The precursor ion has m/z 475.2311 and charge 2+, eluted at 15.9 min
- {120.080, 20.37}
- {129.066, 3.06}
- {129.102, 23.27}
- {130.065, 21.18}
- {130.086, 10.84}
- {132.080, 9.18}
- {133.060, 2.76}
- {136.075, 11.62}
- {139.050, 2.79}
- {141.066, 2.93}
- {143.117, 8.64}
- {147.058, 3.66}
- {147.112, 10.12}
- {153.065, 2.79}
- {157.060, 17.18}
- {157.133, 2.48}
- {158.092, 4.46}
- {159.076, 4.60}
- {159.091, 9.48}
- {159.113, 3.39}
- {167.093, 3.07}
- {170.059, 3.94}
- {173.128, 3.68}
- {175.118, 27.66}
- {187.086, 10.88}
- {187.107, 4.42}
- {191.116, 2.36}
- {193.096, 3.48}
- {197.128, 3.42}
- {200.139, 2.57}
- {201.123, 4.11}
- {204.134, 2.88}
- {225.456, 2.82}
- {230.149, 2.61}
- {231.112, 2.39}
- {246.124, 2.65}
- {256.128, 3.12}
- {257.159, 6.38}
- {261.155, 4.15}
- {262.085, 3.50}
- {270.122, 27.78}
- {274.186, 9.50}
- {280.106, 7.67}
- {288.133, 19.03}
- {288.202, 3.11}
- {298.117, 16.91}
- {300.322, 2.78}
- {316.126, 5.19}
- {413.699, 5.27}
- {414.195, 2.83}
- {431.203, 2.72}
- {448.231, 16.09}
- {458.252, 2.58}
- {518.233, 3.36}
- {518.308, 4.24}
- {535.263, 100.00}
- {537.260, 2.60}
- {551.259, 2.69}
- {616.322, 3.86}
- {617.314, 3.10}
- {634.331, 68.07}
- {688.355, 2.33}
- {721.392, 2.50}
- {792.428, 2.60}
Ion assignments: 158.092: y_1-NH3 | 159.091: immonium W | 159.113: int(VS-CO) | 175.118: y_1 | 187.107: int(VS) | 257.159: y_2-NH3 | 262.085: int(SC(+71.04)) | 274.186: y_2 | 288.133: a_2 | 298.117: b_2-H2O | 316.126: b_2 | 431.203: y_3-NH3 | 448.231: y_3 | 518.233: y_4-NH3 | 535.263: y_4 | 616.322: y_5-H2O | 634.331: y_5
Sequence: EWVSC(+71.04)VR
Assignment confidence: fairly high
Could also be: none close
Chemical formula: C41H64N12O12S | Monoisotopic mass: 948.4487 Da | Precursor error: -1.1 ppm | Matched intensity: 51% | Cleavages seen: 5 of 6 | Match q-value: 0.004 | Neutral mass: 948.448 Da | Residues whose order the peaks leave open: E1-W2

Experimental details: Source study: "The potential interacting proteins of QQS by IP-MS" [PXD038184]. The sample derives from Arabidopsis thaliana. Experimental condition: material: anthers; time: flower stage 12-15; extract: immunoprecipitate. Digestion of the proteins employed trypsin. Acquisition details: instrument LTQ, fragmentation HCD.